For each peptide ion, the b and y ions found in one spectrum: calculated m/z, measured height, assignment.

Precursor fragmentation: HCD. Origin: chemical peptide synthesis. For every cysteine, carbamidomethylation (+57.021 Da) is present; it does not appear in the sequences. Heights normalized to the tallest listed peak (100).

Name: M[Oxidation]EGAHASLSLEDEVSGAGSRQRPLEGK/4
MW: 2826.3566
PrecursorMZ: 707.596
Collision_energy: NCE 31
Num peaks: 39
147.11 4 y1
204.13 9 y2
271.61 4 b5++
272.16 2 y5++
277.09 6 b2
307.12 3 b6++
350.64 11 b7++
407.18 3 b8++
450.70 20 b9++
481.27 4 y14+++
507.24 4 b10++
542.20 8 b5
543.31 4 y5
562.62 5 y16+++
564.32 7 y10++
571.76 6 b11++
605.64 5 y17+++
613.24 7 b6
628.35 18 y12++
629.27 18 b12++
643.33 6 y18+++
671.86 100 y13++
693.80 4 b13++
700.27 9 b7
721.40 61 y14++
785.92 42 y15++
808.41 6 y23+++
813.36 15 b8
843.43 98 y16++
851.10 4 y25+++
875.42 4 b25+++
894.11 3 y26+++
900.39 31 b9
907.95 73 y17++
964.50 17 y18++
1008.01 16 y19++
1013.47 9 b10
1142.51 4 b11
1386.58 3 b13

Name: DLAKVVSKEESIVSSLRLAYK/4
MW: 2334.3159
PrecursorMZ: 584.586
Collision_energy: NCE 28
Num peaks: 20
147.11 19 y1
229.12 36 b2
310.18 6 y2
469.28 10 y8++
485.78 13 b9++
498.94 6 y13+++
518.81 22 y9++
527.32 13 b5
541.64 11 y14+++
570.65 7 y15+++
603.68 11 y16+++
618.87 32 y11++
626.39 9 b6
636.70 30 y17+++
676.06 18 b19+++
679.40 27 y18+++
683.39 29 y12++
703.08 100 y19+++
730.41 10 b20+++
747.91 37 y13++

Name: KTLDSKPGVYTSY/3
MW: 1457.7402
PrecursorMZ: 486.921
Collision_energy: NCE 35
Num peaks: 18
182.08 100 y1
230.15 5 b2
269.11 20 y2
343.23 3 b3
370.16 1 y3
414.23 1 b8++
458.26 7 b4
463.77 7 b9++
501.25 1 y9++
545.29 6 b5
545.30 6 b10++
595.82 1 b11++
639.34 2 b12++
673.39 3 b6
770.44 1 b7
827.46 1 b8
926.53 1 b9
1089.59 1 b10